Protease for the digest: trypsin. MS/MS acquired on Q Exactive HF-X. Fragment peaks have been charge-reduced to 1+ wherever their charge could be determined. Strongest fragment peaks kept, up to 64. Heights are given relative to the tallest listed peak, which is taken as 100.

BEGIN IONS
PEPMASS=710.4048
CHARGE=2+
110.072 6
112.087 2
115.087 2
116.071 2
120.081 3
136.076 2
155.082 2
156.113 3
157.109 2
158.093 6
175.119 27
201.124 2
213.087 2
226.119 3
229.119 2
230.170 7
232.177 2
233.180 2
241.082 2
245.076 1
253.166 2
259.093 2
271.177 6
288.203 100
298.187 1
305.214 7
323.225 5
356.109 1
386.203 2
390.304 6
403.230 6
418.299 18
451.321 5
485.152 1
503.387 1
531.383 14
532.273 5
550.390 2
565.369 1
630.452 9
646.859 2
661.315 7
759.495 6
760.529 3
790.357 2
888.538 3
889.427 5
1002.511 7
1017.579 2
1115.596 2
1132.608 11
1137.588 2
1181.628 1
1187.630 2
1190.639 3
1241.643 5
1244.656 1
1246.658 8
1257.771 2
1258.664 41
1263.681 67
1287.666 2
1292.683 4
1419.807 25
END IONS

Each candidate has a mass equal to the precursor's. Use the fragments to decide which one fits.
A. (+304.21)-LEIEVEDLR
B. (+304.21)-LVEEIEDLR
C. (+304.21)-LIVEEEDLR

Choice C, (+304.21)-LIVEEEDLR. b and y ion matches: 9 for A, 9 for B and 15 for C.

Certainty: confident
Fragment assignments:
- immonium R-NH3, 112.087
- y1-H2O, 157.109
- y1-NH3, 158.093
- y1, 175.119
- internal VE-CO, 201.124
- internal VE, 229.119
- internal EE-H2O, 241.082
- internal ED, 245.076
- internal EE, 259.093
- y2-NH3, 271.177
- y2, 288.203
- cleaved tag, 305.214
- y3-NH3, 386.203
- a1, 390.304
- y3, 403.230
- b1, 418.299
- a2, 503.387
- b2, 531.383
- y4, 532.273
- b3, 630.452
- y5, 661.315
- b4, 759.495
- y6, 790.357
- b5, 888.538
- y7, 889.427
- y8, 1002.511
- b6, 1017.579
- b7, 1132.608
- parent, 1419.807